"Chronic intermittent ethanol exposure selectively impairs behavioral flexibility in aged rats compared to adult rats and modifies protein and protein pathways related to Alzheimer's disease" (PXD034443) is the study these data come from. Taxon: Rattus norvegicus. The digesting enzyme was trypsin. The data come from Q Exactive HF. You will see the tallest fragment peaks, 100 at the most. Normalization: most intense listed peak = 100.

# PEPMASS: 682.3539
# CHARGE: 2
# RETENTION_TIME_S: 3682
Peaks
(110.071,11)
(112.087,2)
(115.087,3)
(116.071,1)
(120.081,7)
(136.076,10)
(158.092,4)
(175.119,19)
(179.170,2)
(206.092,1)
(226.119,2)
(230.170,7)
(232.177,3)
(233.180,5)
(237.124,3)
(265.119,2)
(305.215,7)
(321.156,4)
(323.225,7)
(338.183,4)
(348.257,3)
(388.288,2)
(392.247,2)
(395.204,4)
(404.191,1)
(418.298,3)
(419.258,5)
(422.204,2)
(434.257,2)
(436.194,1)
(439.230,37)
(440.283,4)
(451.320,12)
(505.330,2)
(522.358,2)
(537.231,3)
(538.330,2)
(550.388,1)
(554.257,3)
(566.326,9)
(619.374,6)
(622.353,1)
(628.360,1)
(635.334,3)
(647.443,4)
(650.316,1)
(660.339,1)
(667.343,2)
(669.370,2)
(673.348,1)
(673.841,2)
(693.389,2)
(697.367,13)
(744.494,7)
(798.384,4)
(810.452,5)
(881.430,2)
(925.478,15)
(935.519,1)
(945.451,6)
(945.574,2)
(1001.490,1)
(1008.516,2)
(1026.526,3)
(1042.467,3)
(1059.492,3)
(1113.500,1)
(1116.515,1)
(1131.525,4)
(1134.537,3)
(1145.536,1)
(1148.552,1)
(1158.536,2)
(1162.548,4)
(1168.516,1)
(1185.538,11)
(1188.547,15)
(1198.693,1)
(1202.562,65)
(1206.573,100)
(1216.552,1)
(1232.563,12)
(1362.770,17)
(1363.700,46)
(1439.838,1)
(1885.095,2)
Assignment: [TMTpro]-NFMIDTYR
Match probability: 99%
Other contenders: none close
Error: +0.4 ppm
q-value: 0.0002
Precursor neutral mass: 1362.693 Da
Fragment annotation: 112.087 immonium R-NH3 | 120.081 immonium F | 136.076 immonium Y | 158.092 y1-NH3 | 175.119 y1 | 305.215 tag ion | 321.156 y2-NH3 | 338.183 y2 | 419.258 b1 | 422.204 y3-NH3 | 439.230 y3 | 537.231 y4-NH3 | 538.330 a2 | 554.257 y4 | 566.326 b2 | 650.316 y5-NH3 | 667.343 y5 | 669.370 a3 | 673.348 precursor-H2O^2+ | 673.841 precursor-NH3^2+ | 697.367 b3 | 798.384 y6 | 810.452 b4 | 925.478 b5 | 945.451 y7 | 1008.516 b6-H2O | 1026.526 b6 | 1363.700 precursor